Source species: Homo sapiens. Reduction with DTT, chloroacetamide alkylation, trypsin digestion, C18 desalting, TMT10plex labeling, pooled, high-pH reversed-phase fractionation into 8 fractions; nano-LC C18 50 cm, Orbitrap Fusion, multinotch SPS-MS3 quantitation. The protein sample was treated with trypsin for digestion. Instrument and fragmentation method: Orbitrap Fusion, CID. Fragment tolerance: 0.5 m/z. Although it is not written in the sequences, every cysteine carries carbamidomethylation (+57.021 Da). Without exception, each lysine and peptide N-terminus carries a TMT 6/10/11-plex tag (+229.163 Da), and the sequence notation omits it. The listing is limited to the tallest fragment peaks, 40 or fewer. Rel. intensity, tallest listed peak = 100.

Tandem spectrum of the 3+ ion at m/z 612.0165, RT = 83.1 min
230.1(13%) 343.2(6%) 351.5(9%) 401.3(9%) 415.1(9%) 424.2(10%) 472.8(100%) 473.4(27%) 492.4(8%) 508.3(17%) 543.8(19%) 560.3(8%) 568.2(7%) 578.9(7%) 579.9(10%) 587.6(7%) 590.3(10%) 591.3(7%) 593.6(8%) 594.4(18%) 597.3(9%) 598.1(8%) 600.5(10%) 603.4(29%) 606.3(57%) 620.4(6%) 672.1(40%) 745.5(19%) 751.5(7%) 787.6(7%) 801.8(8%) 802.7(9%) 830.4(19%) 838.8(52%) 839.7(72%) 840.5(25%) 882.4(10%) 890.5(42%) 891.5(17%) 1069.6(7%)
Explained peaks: b2^2+ (351.5); b4^2+ (472.8); y4 (492.4); b5^2+ (508.3); b6^2+ (543.8); b1 (587.6); y5-NH3 (603.4); p-H2O^3+ (606.3); y5 (620.4); b8^2+ (672.1); b9^2+ (745.5); b11^2+ (830.4); y8 (890.5); y8 isotope (891.5); b6-NH3 (1069.6)
Sequences that fit: {"KNQDAAQQFLGR": "very strong"}
Modifications: only the fixed ones
Molecular formula: C74[13C]8H134N22[15N]2O23
Monoisotopic mass: 1833.0263 Da
Share of listed intensity explained: 52%
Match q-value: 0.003
From protein: Spectrin beta chain, non-erythrocytic 2 (SPTBN2, O15020)
Observed mass: 1833.028 Da